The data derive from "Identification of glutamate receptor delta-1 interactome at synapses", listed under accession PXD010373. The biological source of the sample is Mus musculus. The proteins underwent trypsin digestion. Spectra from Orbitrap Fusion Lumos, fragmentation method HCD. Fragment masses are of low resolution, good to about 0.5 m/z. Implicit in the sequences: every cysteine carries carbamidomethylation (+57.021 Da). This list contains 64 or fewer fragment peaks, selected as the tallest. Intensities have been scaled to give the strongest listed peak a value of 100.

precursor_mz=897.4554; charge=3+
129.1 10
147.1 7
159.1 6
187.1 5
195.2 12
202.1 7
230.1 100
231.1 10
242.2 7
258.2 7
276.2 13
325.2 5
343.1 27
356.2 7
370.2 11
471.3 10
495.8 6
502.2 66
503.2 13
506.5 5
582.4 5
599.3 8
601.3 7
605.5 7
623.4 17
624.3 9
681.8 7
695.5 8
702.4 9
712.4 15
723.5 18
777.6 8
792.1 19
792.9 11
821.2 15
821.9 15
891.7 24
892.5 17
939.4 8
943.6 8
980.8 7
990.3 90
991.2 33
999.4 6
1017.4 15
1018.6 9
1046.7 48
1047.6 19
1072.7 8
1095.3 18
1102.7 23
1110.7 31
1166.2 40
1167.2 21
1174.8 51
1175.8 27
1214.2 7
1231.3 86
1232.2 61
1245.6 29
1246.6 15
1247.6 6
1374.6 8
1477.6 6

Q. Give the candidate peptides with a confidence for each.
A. TQIQQLPEHIKEPMWETVPEEK - very strong, 99%

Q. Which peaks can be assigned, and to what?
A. 147.1 = y1+; 276.2 = y2+; 502.2 = y4+; 601.3 = y5+; 702.4 = y6+; 1017.4 = y8+; 1245.6 = y10+; 623.4 = y10++; 1374.6 = y11+; 990.3 = y16++; 1046.7 = y17++; 1110.7 = y18++; 1174.8 = y19++; 1231.3 = y20++; 821.2 = y20+++; 230.1 = b2+; 343.1 = b3+; 471.3 = b4+; 599.3 = b5+; 712.4 = b6+; 723.5 = b12++; 1095.3 = b18++; 129.1 = y1-H2O+; 258.2 = y2-H2O+; 999.4 = y8-H2O+; 325.2 = b3-H2O+; 582.4 = b5-NH3+; 202.1 = a2+; 891.7 = parent-H2O+++; 159.1 = imm W; 503.2 = y4+ M+1; 1246.6 = y10+ M+1

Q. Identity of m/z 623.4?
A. You are looking at y10++ at m/z 623.4, which corresponds to the last 10 residues (PMWETVPEEK), charge 2+.

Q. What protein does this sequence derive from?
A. Small ribosomal subunit protein uS10m (Mrps10, Q80ZK0), residues 134 to 155.